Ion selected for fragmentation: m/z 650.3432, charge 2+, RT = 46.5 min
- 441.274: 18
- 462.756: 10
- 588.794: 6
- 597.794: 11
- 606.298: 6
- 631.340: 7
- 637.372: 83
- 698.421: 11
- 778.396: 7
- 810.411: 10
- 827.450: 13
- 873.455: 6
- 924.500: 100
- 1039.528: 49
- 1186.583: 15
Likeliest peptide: LFDPW(+3.99)PVFFK (good)
Mods: oxidation to kynurenine on W5; Elemental formula: C68H90N12O14; Precursor mass error: +1.5 ppm; Matched intensity: 81%; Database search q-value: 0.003; Measured neutral mass: 1298.672 Da; Residues the ladder does not order: P6-K10
Explained peaks:
y7++ 462.756
y5 637.372
internal PW(+3.99)PVFF 778.396
y6-NH3 810.411
y6 827.450
y7 924.500
y8 1039.528
y9 1186.583

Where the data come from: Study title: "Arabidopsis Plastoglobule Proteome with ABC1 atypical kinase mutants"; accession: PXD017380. The sample was prepared from Arabidopsis thaliana. The sample: strain: Col-0; time: 2.5 weeks growth; medium: soil, 16 hour photoperiod. Protease used: trypsin. Data were collected on Q Exactive.